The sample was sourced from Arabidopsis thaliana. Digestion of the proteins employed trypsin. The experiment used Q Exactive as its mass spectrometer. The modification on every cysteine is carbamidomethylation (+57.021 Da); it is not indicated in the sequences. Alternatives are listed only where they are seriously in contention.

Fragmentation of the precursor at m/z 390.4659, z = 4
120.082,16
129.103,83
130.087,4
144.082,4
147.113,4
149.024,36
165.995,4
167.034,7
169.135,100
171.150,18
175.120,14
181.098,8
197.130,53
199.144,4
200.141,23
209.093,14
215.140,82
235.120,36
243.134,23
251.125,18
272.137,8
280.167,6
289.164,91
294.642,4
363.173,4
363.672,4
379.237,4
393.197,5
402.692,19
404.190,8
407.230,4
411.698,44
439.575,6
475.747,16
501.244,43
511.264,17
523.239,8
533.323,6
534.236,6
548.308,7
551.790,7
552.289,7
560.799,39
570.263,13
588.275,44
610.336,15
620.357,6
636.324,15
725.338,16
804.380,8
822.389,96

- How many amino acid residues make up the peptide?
  Number of residues: 14.

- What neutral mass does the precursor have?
  Computed: 1557.834 Da. Method: (m/z − 1.00728) × 4.

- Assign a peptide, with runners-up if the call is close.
  LEPVVAKPHSPDNR
Chance of being right: 0.99

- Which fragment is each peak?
  169.135 int(PV-CO), 171.150 int(VV-CO), 175.120 y1, 197.130 int(PV), 199.144 int(VV), 200.141 int(AK), 215.140 a2, 235.120 int(PH), 243.134 b2, 251.125 y4++, 272.137 y2-NH3, 289.164 y2, 294.642 y5++, 363.173 y6++, 402.692 y7-H2O++, 404.190 y3, 407.230 y11+++, 411.698 y7++, 439.575 y12+++, 475.747 y8++, 501.244 y4, 511.264 y9++, 534.236 int(PHSPD), 551.790 y10-H2O++, 552.289 y10-NH3++, 560.799 y10++, 570.263 y5-H2O, 588.275 y5, 610.336 y11++, 725.338 y6, 804.380 y7-H2O, 822.389 y7

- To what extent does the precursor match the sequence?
  Calc. m/z 390.4639, error +5.2 ppm.

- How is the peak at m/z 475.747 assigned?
  m/z 475.747, ion y8++, the last 8 residues (KPHSPDNR), charge 2+.